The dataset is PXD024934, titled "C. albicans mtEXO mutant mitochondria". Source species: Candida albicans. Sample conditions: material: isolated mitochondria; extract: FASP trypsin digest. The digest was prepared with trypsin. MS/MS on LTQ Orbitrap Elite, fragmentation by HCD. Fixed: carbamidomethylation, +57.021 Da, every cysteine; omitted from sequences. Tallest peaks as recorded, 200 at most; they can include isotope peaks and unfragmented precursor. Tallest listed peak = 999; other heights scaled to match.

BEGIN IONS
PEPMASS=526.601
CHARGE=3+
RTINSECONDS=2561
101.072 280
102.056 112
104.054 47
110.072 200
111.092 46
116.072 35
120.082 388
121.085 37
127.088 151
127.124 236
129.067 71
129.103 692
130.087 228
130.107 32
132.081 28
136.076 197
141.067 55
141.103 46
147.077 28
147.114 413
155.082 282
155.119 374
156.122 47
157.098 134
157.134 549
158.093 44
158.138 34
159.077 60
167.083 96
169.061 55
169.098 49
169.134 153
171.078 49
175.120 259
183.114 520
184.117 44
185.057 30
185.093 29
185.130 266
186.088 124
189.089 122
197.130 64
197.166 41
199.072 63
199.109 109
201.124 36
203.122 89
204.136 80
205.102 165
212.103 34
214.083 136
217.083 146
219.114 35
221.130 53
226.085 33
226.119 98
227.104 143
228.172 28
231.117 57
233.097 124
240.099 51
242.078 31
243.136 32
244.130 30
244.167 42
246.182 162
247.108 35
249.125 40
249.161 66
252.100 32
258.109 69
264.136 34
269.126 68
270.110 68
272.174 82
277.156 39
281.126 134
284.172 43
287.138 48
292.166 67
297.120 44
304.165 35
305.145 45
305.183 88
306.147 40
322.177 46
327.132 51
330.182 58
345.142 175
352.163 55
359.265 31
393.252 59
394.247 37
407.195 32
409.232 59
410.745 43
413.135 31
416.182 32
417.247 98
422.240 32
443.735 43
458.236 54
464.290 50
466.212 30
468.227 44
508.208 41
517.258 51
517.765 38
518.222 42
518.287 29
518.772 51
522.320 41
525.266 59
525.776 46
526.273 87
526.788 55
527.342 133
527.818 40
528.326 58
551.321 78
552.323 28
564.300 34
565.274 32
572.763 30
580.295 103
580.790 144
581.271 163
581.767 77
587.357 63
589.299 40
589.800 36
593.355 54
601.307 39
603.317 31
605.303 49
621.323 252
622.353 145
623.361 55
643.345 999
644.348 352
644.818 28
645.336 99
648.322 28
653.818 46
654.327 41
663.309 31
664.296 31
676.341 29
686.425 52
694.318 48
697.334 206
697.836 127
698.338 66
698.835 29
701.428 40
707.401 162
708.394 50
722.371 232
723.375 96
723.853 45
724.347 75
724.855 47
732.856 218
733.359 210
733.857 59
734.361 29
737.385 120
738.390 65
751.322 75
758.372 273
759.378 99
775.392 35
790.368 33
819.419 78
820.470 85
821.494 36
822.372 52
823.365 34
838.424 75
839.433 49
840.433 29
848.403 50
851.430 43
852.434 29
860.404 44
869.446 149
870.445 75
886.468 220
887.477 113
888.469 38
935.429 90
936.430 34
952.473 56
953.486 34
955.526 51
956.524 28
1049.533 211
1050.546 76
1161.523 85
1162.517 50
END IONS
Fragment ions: 101.07 immonium Q | 102.06 immonium E | 136.08 immonium Y | 157.13 a2 | 158.09 y1-17 | 158.14 a2+i | 175.12 y1 | 185.13 b2 | 244.17 a3 | 287.14 y2-17 | 304.17 y2 | 322.18 y5(2+) | 327.13 SEQ-18 internal | 345.14 SEQ internal | 407.20 YKD internal | 416.18 ASEQ internal | 417.25 y3 | 443.74 y7(2+) | 468.23 b8(2+) | 508.21 SEQY internal | 572.76 b10-17(2+) | 580.30 y9-18(2+) | 580.79 y9-17(2+) | 581.27 b10(2+) | 581.77 b10(2+)+i | 589.30 y9(2+) | 589.80 y9(2+)+i | 643.35 y5 | 644.35 y5+i | 644.82 y10-18(2+) | 653.82 y10(2+) | 697.33 y11(2+) | 697.84 y11(2+)+i | 698.34 y11(2+)+2i | 698.84 y11(2+)+3i | 723.85 y12-18(2+) | 724.35 y12-17(2+) | 724.86 y12-17(2+)+i | 732.86 y12(2+) | 733.36 y12(2+)+i | 733.86 y12(2+)+2i | 734.36 y12(2+)+3i | 758.37 y6 | 759.38 y6+i | 869.45 y7-17 | 870.45 y7-17+i | 886.47 y7 | 887.48 y7+i | 1049.53 y8
Peptide matches:
- LASEQYKDPELER - 0.99
Elemental formula: C68H108N18O25 | Calculated mass: 1576.7733 Da | Matched intensity: 35% | Bonds covered: 11 of 12 | Source protein: Slk19p (KER1, Q5ADT0) | Residues: 809-821 | Protein's organism: Candida albicans | Precursor neutral mass: 1576.781 Da | Stretches of unproven order: P9-E10